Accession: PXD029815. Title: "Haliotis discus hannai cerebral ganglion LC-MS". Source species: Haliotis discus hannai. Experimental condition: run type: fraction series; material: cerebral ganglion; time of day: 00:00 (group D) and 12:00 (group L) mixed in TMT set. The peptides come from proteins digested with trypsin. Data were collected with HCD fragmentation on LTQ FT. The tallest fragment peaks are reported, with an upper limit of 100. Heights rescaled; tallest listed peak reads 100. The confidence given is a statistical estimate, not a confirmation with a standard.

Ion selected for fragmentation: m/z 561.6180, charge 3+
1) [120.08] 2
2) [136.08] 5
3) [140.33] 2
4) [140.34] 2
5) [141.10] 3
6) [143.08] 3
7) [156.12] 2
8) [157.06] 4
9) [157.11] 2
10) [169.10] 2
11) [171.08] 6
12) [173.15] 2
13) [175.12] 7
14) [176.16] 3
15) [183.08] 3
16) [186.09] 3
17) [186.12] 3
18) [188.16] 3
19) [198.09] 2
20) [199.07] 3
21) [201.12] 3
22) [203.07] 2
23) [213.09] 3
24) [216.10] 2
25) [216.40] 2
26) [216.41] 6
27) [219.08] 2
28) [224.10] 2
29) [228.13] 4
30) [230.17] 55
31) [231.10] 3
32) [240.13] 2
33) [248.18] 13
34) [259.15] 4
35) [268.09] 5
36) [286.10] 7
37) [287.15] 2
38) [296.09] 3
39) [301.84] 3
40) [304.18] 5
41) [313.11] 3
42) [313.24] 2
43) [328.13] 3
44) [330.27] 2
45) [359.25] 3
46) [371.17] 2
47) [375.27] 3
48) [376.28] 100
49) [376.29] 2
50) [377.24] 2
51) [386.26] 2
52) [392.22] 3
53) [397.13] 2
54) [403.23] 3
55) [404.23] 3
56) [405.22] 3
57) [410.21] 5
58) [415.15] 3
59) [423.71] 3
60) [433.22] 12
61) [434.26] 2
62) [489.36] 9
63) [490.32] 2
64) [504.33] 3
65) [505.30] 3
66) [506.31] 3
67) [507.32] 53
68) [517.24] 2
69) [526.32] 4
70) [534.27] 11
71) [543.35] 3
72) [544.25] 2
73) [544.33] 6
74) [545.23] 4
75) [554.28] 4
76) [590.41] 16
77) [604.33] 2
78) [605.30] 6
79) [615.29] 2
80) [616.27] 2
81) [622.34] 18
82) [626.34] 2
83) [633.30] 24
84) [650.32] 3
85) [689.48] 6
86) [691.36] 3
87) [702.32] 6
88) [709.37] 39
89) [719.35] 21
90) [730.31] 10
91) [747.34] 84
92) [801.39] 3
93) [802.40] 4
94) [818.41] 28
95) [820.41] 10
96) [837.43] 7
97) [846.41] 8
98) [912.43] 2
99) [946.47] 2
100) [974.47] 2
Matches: {"RFEEANVQSDMK(+229.16)": "99%"}
Modifications: a TMT 6/10/11-plex tag on K12; Elemental formula: C68[13C]4H116N19[15N]O24S; Monoisotopic mass: 1681.8297 Da; Precursor error: +1.5 ppm; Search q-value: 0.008; Protein match: Heat shock protein 70 (Q2MJK5); Position in protein: 76-87; Precursor neutral mass: 1681.832 Da
Explained peaks: y1 (376.28), b6 (747.34), tag ion (230.17), y2 (507.32), y4 (709.37), a7 (818.41), b5 (633.30), a6 (719.35), y3 (622.34), b3 (433.22), y5-NH3 (820.41), b6-NH3 (730.31), b7 (846.41), y5 (837.43), a5 (605.30), b2 (304.18), y5-H2O^2 (410.21), b4-NH3 (545.23), int(VQ) (228.13), int(AN) (186.09), y1-NH3 (359.25), y4-H2O (691.36), a3 (405.22), b7^2 (423.71), int(SD) (203.07), a8 (946.47), int(QS) (216.10), b4-H2O (544.25), int(QS-H2O) (198.09), b2-NH3 (287.15), b8 (974.47), b5-NH3 (616.27), y3-H2O (604.33), b5-H2O (615.29), imm. F (120.08)